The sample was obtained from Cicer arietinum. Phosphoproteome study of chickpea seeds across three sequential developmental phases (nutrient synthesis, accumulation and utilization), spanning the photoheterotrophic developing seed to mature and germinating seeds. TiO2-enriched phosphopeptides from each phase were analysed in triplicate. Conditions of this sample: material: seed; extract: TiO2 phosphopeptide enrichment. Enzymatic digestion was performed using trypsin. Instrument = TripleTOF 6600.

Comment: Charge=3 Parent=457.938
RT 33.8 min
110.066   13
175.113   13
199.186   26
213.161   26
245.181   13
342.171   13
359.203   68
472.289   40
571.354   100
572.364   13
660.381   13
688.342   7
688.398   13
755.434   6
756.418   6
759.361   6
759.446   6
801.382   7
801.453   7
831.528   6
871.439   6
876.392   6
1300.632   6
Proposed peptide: IIAGADFIVIPSR
ID confidence: fairly confident, 90%
Modifications: none; Elemental formula: C64H106N16O17; Matched intensity: 61%; Bond coverage: 3 of 12; Precursor neutral mass: 1370.792 Da
Peaks accounted for:
110.066   13 ?
175.113   13 ?
199.186   26 ?
213.161   26 internal-IV
245.181   13 ?
342.171   13 y3-NH3+
359.203   68 y3+
472.289   40 y4+
571.354   100 y5+
572.364   13 ?
660.381   13 ?
688.342   7 ?
688.398   13 ?
755.434   6 ?
756.418   6 ?
759.361   6 ?
759.446   6 ?
801.382   7 ?
801.453   7 b8+
831.528   6 ?
871.439   6 ?
876.392   6 ?
1300.632   6 ?